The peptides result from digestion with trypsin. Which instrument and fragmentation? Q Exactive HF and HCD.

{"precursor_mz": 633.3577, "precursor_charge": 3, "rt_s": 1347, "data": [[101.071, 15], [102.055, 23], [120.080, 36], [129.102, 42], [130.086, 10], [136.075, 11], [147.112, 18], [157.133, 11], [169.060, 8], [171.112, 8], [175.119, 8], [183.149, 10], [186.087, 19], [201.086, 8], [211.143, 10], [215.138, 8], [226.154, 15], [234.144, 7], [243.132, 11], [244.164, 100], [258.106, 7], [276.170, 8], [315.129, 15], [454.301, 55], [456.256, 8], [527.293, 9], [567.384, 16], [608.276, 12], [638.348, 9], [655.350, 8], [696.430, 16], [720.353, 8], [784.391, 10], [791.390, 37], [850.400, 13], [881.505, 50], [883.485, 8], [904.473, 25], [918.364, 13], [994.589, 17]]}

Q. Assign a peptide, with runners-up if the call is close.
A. FKESVEAILGQELPLPK
Est. probability: 99%

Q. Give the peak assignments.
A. 147.11 is y(1) | 244.16 is y(2) | 454.30 is y(4) | 567.38 is y(5) | 696.43 is y(6) | 881.51 is y(8) | 994.59 is y(9) | 276.17 is b(2) | 720.35 is b(6) | 791.39 is b(7) | 904.47 is b(8) | 129.10 is y(1)-H2O | 130.09 is y(1)-NH3 | 226.15 is y(2)-H2O | 171.11 is int(LG) | 183.15 is int(LP-CO) | 186.09 is int(GQ) | 201.09 is int(EA) | 211.14 is int(LP) | 215.14 is int(EL-CO) | 243.13 is int(EL) | 258.11 is int(QE) | 315.13 is int(GQE) | 101.07 is immonium Q | 102.06 is immonium E | 120.08 is immonium F

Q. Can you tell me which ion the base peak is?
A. It is y(2) at m/z 244.164: the last 2 residues (PK), charge 1+.